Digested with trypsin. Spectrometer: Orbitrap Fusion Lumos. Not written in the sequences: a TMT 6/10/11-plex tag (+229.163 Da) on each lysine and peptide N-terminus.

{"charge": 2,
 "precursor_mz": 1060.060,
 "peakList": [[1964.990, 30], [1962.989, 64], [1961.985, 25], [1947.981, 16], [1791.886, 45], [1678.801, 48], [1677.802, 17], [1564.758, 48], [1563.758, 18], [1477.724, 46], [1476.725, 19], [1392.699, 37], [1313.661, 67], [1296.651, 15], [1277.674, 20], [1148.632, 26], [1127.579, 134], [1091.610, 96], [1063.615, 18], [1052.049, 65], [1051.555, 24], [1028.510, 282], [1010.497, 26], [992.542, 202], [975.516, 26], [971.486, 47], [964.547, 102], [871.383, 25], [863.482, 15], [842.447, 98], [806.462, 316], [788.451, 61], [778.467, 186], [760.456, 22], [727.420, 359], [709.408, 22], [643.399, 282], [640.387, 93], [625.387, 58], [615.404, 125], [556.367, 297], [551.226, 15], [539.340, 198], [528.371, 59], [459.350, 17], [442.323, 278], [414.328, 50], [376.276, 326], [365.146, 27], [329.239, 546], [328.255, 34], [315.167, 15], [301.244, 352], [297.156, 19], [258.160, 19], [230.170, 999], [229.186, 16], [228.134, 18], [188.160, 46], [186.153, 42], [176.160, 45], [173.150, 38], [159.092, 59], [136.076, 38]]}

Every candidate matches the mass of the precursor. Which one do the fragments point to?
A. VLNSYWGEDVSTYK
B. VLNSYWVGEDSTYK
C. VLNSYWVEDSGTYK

B
b and y ions matched: 16 for A, 22 for B and 16 for C.

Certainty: 99%
What each peak is:
| m/z | ion |
|---|---|
| 136.08 | imm. Y |
| 159.09 | imm. W |
| 228.13 | int LN |
| 230.17 | tag ion |
| 297.16 | int LNS-H2O |
| 301.24 | a1 |
| 315.17 | int LNS |
| 329.24 | b1 |
| 365.15 | int NSY |
| 376.28 | y1 |
| 414.33 | a2 |
| 442.32 | b2 |
| 528.37 | a3 |
| 539.34 | y2 |
| 551.23 | int NSYW |
| 556.37 | b3 |
| 615.40 | a4 |
| 625.39 | b4-H2O |
| 640.39 | y3 |
| 643.40 | b4 |
| 709.41 | y4-H2O |
| 727.42 | y4 |
| 778.47 | a5 |
| 788.45 | b5-H2O |
| 806.46 | b5 |
| 842.45 | y5 |
| 964.55 | a6 |
| 971.49 | y6 |
| 975.52 | b6-NH3 |
| 992.54 | b6 |
| 1010.50 | y7-H2O |
| 1028.51 | y7 |
| 1051.56 | parent-NH3++ |
| 1063.62 | a7 |
| 1091.61 | b7 |
| 1127.58 | y8 |
| 1148.63 | b8 |
| 1277.67 | b9 |
| 1313.66 | y9 |
| 1392.70 | b10 |
| 1476.73 | y10 |
| 1563.76 | y11 |
| 1677.80 | y12 |